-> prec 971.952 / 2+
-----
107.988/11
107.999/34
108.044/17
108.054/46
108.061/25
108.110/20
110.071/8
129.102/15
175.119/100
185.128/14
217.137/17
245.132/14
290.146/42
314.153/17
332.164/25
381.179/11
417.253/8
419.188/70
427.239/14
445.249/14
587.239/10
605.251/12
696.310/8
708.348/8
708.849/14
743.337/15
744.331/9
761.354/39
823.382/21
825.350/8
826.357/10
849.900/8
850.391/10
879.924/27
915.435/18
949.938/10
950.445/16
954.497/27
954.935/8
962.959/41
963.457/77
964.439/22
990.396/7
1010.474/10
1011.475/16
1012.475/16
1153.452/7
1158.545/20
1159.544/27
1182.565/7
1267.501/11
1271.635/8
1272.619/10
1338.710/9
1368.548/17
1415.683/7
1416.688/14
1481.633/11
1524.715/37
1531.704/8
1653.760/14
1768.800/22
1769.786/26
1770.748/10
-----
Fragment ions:
y(1): 175.12
a(2): 217.14
b(2): 245.13
y(2): 290.15
b(3)-H2O: 314.15
b(3): 332.16
a(4): 417.25
y(3): 419.19
b(4)-H2O: 427.24
b(4): 445.25
y(5)-H2O: 587.24
y(5): 605.25
y(6)-H2O: 743.34
y(6)-NH3: 744.33
y(6): 761.35
y(14)(2+): 849.90
y(8)-NH3: 990.40
y(9)-NH3: 1153.45
y(10)-NH3: 1267.50
y(11)-NH3: 1368.55
y(12)-NH3: 1481.63
b(13): 1524.72
b(14): 1653.76
b(15): 1768.80
Candidates, best first:
* IMSILTNYMDRADEDR (confidence 0.99)
Modified residues: none
Elemental formula: C80H131N23O29S2
Calculated monoisotopic mass: 1941.8924 Da
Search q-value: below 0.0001
Protein match: Prepilin-type N-terminal cleavage/methylation domain-containing protein (Amuc_0745, B2UQ46)
Location: 100-115
Organism: Akkermansia muciniphila
Neutral mass: 1941.889 Da
Order taken from the database: I1-M2, L5-D10, A12-D13

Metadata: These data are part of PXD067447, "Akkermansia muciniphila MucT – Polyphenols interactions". The biological material was derived from Akkermansia muciniphila ATCC BAA-835. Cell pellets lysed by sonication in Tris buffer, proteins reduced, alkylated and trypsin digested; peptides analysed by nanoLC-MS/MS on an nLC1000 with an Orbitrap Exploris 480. The sample: strain: MucT (ATCC BAA-835); material: cells; medium: basal medium; treatment: vehicle control; time: 21 h. The peptides come from proteins digested with trypsin. Instrument: Orbitrap Exploris 480 (fragmentation by HCD).